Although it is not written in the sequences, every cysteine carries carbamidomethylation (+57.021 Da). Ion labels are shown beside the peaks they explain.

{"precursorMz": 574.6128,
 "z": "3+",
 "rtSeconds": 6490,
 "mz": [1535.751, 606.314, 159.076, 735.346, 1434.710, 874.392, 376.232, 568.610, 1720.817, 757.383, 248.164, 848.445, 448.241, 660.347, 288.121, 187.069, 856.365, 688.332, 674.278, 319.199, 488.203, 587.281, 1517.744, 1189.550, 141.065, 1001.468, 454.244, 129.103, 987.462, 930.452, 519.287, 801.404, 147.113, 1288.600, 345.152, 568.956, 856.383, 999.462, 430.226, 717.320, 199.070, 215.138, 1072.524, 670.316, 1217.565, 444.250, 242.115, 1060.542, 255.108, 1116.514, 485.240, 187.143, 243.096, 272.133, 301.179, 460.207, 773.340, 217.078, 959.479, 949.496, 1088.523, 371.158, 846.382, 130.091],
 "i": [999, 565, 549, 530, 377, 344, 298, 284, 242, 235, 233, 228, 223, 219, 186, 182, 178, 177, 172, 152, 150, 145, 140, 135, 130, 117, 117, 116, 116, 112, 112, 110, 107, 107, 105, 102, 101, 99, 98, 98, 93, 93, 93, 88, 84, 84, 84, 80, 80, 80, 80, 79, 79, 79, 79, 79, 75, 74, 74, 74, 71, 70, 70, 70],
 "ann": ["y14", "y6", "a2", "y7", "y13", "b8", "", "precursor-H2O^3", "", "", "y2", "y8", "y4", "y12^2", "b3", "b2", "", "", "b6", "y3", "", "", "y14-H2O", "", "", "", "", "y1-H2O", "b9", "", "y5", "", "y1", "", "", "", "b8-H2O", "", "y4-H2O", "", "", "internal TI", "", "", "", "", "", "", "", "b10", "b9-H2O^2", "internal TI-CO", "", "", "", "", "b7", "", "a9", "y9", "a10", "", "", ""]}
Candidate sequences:
1) DATDDRVTIESAEATK, 99%
Modified residues: none; Elemental formula: C69H116N20O31; Mass error: +2.9 ppm; Explained intensity: 63%; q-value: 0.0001; Measured neutral mass: 1720.817 Da

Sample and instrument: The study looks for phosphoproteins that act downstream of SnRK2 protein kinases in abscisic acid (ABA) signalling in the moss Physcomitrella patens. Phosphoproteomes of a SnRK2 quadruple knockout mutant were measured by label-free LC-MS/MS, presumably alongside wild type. Experimental condition: organism: Physcomitrella patens. The proteins were cleaved with trypsin. The measurements were made on TripleTOF 5600.